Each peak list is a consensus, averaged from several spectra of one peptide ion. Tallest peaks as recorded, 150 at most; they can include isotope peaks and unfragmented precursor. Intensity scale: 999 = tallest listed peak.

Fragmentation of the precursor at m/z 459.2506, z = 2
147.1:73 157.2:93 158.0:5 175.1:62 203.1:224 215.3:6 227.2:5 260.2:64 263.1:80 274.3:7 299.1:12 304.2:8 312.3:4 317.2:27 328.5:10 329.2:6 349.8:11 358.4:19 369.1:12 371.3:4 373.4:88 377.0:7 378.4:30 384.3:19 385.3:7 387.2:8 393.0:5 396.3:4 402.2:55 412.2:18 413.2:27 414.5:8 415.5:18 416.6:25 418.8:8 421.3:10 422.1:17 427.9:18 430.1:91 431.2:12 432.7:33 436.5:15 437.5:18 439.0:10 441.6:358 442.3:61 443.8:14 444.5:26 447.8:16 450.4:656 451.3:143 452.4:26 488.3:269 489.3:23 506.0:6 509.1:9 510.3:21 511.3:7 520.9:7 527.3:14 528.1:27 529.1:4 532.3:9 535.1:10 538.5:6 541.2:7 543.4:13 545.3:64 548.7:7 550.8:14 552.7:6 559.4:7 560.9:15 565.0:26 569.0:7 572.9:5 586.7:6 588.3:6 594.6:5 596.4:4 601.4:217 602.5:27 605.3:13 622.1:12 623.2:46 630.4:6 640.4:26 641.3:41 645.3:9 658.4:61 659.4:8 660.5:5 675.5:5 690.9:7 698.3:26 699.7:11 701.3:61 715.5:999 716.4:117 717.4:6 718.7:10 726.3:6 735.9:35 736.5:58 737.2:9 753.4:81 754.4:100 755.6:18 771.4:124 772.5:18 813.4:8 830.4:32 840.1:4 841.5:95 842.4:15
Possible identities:
1) SDNLDLLK (prob. 99%)
Theoretical neutral mass: 916.4866 Da
Taxon: Schizosaccharomyces pombe
Peak assignments: 147.1 (y1); 260.2 (y2); 373.4 (y3); 488.3 (y4); 601.4 (y5); 715.5 (y6); 830.4 (y7); 203.1 (b2); 317.2 (b3); 430.1 (b4); 545.3 (b5); 658.4 (b6); 771.4 (b7); 413.2 (b4-NH3); 640.4 (b6-H2O); 641.3 (b6-NH3); 753.4 (b7-H2O); 754.4 (b7-NH3); 175.1 (a2); 402.2 (a4); 450.4 (p-H2O++); 431.2 (b4 13C); 489.3 (y4 13C); 602.5 (y5 13C); 659.4 (b6 13C); 716.4 (y6 13C); 755.6 (b7-NH3 13C); 772.5 (b7 13C)

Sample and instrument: Source species: Schizosaccharomyces pombe. Frag. method: CID. Low-resolution MS/MS; allow 0.5 m/z on fragment masses.